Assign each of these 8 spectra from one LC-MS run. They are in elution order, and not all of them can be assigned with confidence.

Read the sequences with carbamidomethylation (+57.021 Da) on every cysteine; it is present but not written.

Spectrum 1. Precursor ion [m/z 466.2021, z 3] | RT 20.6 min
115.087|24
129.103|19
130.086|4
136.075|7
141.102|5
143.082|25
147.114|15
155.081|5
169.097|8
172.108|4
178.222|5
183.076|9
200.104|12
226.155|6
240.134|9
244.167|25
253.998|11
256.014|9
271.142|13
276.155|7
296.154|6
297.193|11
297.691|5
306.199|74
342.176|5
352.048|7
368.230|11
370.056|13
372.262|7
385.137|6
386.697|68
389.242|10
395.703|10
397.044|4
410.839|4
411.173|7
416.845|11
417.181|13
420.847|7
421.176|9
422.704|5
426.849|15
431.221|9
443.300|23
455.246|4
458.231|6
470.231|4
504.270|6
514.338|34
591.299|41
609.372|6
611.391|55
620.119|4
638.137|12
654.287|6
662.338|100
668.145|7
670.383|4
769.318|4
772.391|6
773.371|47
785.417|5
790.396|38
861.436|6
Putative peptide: LDCCAGQDSLEK at M+1, 50%
Precursor neutral mass: 1395.584 Da (M+1 peak)
Fragment assignments:
| m/z | ion |
|---|---|
| 591.299 | y5 |
| 129.103 | y1-H2O |
| 147.114 | y1 |
| 389.242 | y3 |
| 276.155 | y2 |
| 296.154 | y5++ |
| 130.086 | y1-NH3 |

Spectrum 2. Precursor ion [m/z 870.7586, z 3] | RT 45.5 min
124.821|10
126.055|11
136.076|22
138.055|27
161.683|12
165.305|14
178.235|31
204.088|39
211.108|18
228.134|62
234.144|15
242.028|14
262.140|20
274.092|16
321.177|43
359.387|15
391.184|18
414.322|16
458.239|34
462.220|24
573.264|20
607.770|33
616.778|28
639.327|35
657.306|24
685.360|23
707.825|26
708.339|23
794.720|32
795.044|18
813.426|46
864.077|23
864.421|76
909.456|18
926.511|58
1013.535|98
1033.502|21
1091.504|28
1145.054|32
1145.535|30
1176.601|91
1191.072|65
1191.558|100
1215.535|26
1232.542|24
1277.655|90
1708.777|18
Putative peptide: VQAEDKDTGSGGSVTYSLQNLHSSK at M+2, 99%
Monoisotopic mass: 2607.2413 Da | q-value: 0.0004 | Organism: Mus musculus | Precursor neutral mass: 2609.254 Da (M+2 peak)
Fragment assignments:
| m/z | ion |
|---|---|
| 1013.535 | y9 |
| 1176.601 | y10 |
| 1277.655 | y11 |
| 864.421 | parent-NH3+++ |
| 1191.072 | y23++ |
| 228.134 | b2 |
| 926.511 | y8 |
| 813.426 | y7 |
| 321.177 | y3 |
| 639.327 | y11++ |
| 458.239 | y4 |
| 607.770 | b13-H2O++ |
| 616.778 | b13++ |
| 1215.535 | b13-NH3 |
| 707.825 | b15-H2O++ |
| 1232.542 | b13 |
| 657.306 | b14-H2O++ |
| 685.360 | y6 |
| 864.077 | parent-H2O+++ |
| 136.076 | immonium Y |
| 1033.502 | y20++ |
| 573.264 | b12++ |
| 211.108 | b2-NH3 |
| 234.144 | y2 |

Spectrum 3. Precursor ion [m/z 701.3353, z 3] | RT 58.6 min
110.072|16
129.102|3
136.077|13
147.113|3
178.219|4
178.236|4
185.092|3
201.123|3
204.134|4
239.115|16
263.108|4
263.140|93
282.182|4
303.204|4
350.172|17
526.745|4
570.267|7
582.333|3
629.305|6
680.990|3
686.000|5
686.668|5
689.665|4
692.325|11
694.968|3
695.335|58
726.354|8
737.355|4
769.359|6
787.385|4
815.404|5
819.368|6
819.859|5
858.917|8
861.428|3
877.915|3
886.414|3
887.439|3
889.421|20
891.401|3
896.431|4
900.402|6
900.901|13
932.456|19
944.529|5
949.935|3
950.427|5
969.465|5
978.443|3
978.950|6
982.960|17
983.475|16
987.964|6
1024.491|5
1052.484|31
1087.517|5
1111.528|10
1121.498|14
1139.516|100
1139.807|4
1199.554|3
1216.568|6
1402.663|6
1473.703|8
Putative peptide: HTFSGVASVESSSGE(-18.01)AFHVGK, 35% or HTFSGVASVESSS(-18.01)GEAFHVGK, 25% or HTFSGVASVESS(-18.01)SGEAFHVGK, 10% or HTFSGVASVES(-18.01)SSGEAFHVGK, 10%
Same sequence; the site is what is uncertain.
Organism: Bos taurus | Precursor neutral mass: 2100.984 Da
Fragment assignments, assuming the first:
| m/z | ion |
|---|---|
| 695.335 | parent-H2O+++ |
| 932.456 | y19++ |
| 982.960 | y20++ |
| 110.072 | immonium H |
| 983.475 | y10-NH3 |
| 239.115 | b2 |
| 1473.703 | y15 |
| 858.917 | y18++ |
| 1402.663 | y14 |
| 629.305 | b6 |
| 978.950 | b20++ 13C |
| 900.402 | b18++ |
| 769.359 | b8-H2O |
| 1216.568 | y12 |
| 815.404 | y17++ |
| 1087.517 | y11 |
| 204.134 | y2 |
| 303.204 | y3 |
| 787.385 | b8 |
| 737.355 | y15++ |
| 896.431 | y9-NH3 |
| 129.102 | y1-H2O |
| 978.443 | b20++ |
| 1199.554 | y12-NH3 |
| 147.113 | y1 |
| 949.935 | b19++ |
| 891.401 | b18-H2O++ |

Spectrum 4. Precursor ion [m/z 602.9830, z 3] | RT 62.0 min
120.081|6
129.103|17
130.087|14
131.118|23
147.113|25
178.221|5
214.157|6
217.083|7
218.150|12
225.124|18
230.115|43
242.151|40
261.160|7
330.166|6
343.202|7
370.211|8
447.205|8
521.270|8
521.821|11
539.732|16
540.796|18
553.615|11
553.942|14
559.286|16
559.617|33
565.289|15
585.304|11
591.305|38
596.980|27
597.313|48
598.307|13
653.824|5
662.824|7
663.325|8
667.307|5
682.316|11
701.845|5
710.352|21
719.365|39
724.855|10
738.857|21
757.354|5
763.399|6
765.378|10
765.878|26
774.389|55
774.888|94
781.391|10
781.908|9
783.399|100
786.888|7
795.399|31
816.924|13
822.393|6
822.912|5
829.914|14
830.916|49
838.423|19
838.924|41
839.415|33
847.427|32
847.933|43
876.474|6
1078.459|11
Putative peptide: LQQLEDKLNNELLAK and a calcium ion in place of two protons (+37.947 Da), position not fixed by the fragments, 90%
Organism: Bos taurus | Precursor neutral mass: 1805.927 Da
Fragment assignments:
| m/z | ion |
|---|---|
| 783.399 | y13++ |
| 774.888 | y13-NH3++ |
| 774.389 | y13-H2O++ |
| 830.916 | b14++ |
| 597.313 | parent-NH3+++ |
| 847.933 | y14++ 13C |
| 838.924 | y14-NH3++ |
| 242.151 | b2 |
| 719.365 | y12++ |
| 847.427 | y14++ |
| 795.399 | b13++ |
| 596.980 | parent-H2O+++ |
| 147.113 | y1 |
| 738.857 | b12++ |
| 838.423 | y14-H2O++ |
| 225.124 | b2-NH3 |
| 129.103 | y1-H2O |
| 565.289 | y14+++ |
| 130.087 | y1-NH3 |
| 598.307 | y10++ |
| 218.150 | y2 |
| 521.821 | y9++ |
| 682.316 | b11++ |
| 370.211 | b3 |
| 663.325 | y11++ 13C |
| 447.205 | b7++ |
| 786.888 | b13-NH3++ |
| 662.824 | y11++ |
| 214.157 | a2 |
| 822.393 | b14-NH3++ |
| 653.824 | y11-H2O++ |

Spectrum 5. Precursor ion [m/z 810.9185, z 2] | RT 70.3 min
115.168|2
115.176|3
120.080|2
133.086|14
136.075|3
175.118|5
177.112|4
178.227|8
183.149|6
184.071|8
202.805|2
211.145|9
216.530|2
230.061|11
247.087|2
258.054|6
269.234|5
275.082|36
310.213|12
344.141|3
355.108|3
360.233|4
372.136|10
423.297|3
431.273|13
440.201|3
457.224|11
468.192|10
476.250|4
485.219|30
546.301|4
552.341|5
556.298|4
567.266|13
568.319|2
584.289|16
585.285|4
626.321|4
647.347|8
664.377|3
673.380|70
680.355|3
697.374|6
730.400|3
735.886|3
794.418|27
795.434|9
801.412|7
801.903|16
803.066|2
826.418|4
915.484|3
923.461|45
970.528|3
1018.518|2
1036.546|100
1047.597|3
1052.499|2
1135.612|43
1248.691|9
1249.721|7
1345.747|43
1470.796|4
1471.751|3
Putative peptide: CNPLVLEFTDAGKR at M+1, 95%
Monoisotopic mass: 1618.8137 Da | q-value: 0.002 | Organism: Mus musculus | Precursor neutral mass: 1619.822 Da (M+1 peak)
Fragment assignments:
| m/z | ion |
|---|---|
| 1036.546 | y9 |
| 673.380 | y12++ |
| 923.461 | y8 |
| 1345.747 | y12 |
| 1135.612 | y10 |
| 275.082 | b2 |
| 485.219 | b4 |
| 794.418 | y7 |
| 801.903 | parent-NH3++ |
| 584.289 | b5 |
| 567.266 | b5-NH3 |
| 431.273 | y4 |
| 310.213 | int PLV |
| 457.224 | a4 |
| 372.136 | b3 |
| 468.192 | b4-NH3 |
| 211.145 | int PL |
| 1248.691 | y11 |
| 647.347 | y6 |
| 801.412 | parent-H2O++ |
| 258.054 | b2-NH3 |
| 697.374 | b6 |
| 183.149 | int PL-CO |
| 552.341 | int PLVLE |
| 175.118 | y1 |
| 546.301 | y5 |
| 360.233 | y3 |
| 826.418 | b7 |
| 423.297 | int PLVL |
| 355.108 | b3-NH3 |
| 730.400 | y13++ |
| 344.141 | a3 |
| 664.377 | y12-H2O++ |
| 120.080 | immonium F |
| 247.087 | a2 |

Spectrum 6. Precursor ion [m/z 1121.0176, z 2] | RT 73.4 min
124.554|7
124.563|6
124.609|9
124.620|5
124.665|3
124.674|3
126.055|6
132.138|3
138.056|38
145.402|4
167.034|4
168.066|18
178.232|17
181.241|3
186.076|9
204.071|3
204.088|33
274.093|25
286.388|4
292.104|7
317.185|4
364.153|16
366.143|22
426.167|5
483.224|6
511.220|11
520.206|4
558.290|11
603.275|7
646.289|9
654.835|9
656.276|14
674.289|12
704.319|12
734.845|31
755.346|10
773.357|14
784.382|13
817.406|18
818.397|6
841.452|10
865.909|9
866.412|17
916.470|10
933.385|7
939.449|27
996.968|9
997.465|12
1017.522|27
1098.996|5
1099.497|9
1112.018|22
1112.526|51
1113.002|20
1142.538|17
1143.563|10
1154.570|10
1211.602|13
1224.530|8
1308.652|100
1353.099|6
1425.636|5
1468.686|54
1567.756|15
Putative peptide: TFDFYVCPGHTVLTGCGGPR, 75%
Precursor neutral mass: 2240.021 Da
Fragment assignments:
| m/z | ion |
|---|---|
| 1308.652 | y13 |
| 1468.686 | y14 |
| 1112.526 | parent-NH3++ |
| 734.845 | y14++ |
| 1017.522 | y10 |
| 939.449 | y17++ |
| 1112.018 | parent-H2O++ |
| 817.406 | y8 |
| 866.412 | y16++ 13C |
| 364.153 | b3 |
| 1567.756 | y15 |
| 656.276 | b5-H2O |
| 773.357 | b6 |
| 1211.602 | y12 |
| 784.382 | y15++ |
| 674.289 | b5 |
| 997.465 | y18++ 13C |
| 704.319 | y7 |
| 511.220 | b4 |
| 1154.570 | y11 |
| 755.346 | b6-H2O |
| 916.470 | y9 |
| 654.835 | y13++ |
| 865.909 | y16++ |
| 646.289 | a5 |
| 996.968 | y18++ |
| 1224.530 | b10 |
| 933.385 | b7 |
| 603.275 | y6 |
| 483.224 | a4 |
| 426.167 | int DFY |

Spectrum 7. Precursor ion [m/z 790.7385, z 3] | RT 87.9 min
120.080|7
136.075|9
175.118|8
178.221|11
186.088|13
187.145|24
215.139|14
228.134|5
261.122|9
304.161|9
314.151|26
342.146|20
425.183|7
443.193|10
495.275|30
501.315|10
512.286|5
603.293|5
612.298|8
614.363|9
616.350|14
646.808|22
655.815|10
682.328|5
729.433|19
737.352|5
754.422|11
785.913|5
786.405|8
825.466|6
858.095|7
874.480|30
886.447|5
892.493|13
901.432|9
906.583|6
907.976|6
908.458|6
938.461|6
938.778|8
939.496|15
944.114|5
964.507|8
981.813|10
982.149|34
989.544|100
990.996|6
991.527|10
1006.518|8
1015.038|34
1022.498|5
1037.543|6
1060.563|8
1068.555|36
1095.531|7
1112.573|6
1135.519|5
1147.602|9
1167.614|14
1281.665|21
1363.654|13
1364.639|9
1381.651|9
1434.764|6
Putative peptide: (+26.02)-EWTLMLHGTQSAPYIDQVVR, 85%
Monoisotopic mass: 2369.1838 Da | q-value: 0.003 | Organism: Mus musculus | Precursor neutral mass: 2369.194 Da
Fragment assignments:
| m/z | ion |
|---|---|
| 989.544 | y8 |
| 1015.038 | y18++ |
| 874.480 | y7-H2O |
| 495.275 | y8++ |
| 314.151 | a2 |
| 187.145 | int TL-CO |
| 646.808 | b11-H2O++ |
| 342.146 | b2 |
| 729.433 | y6 |
| 215.139 | int TL |
| 616.350 | y5 |
| 1363.654 | b12-H2O |
| 892.493 | y7 |
| 443.193 | b3 |
| 655.815 | b11++ |
| 501.315 | y4 |
| 1381.651 | b12 |
| 1364.639 | b12-NH3 |
| 261.122 | int PY |
| 136.075 | immonium Y |
| 1147.602 | y10 |
| 964.507 | y17++ |
| 1060.563 | y9 |
| 612.298 | b10++ |
| 1006.518 | y18-NH3++ |
| 175.118 | y1 |
| 425.183 | b3-H2O |
| 1095.531 | b9 |
| 907.976 | y16++ |
| 785.913 | y14++ |
| 228.134 | int QV |
| 682.328 | b12-H2O++ |
| 603.293 | b10-H2O++ |

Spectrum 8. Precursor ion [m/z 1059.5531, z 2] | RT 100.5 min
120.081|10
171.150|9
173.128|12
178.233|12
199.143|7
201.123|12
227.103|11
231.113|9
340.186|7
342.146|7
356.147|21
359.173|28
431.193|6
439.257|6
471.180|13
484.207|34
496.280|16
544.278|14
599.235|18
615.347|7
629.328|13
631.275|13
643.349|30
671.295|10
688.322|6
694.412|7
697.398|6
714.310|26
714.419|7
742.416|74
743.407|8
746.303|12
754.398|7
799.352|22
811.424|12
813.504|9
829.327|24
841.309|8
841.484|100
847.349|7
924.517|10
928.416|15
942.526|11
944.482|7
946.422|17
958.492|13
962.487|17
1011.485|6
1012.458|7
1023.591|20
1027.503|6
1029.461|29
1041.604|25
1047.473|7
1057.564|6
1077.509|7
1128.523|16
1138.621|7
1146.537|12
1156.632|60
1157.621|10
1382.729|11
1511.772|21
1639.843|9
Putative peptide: VVFGPELVSLDPEEQFTVL, 99%
Monoisotopic mass: 2117.0932 Da | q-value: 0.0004 | Organism: Mus musculus | Precursor neutral mass: 2117.092 Da
Fragment assignments:
| m/z | ion |
|---|---|
| 841.484 | b8 |
| 742.416 | b7 |
| 1156.632 | b11 |
| 484.207 | int PEEQ |
| 1041.604 | b10 |
| 356.147 | int PEE |
| 1511.772 | b14 |
| 1023.591 | b10-H2O |
| 962.487 | y8 |
| 631.275 | int PEEQF |
| 629.328 | b6 |
| 1382.729 | b13 |
| 120.081 | immonium F |
| 1639.843 | b15 |
| 171.150 | a2 |
| 199.143 | b2 |
| 340.186 | int PEL |
| 1077.509 | y9 |
| 1138.621 | b11-H2O |
| 944.482 | y8-H2O |
| 714.419 | a7 |
| 431.193 | int FGPE |
| 439.257 | int PELV |

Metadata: The sample analysed here came from Mus musculus. Conditions of this sample: strain: MIN6; material: small extracellular vesicles from beta cells. Protease: trypsin. Fragmentation: HCD; instrument: Orbitrap Fusion Lumos.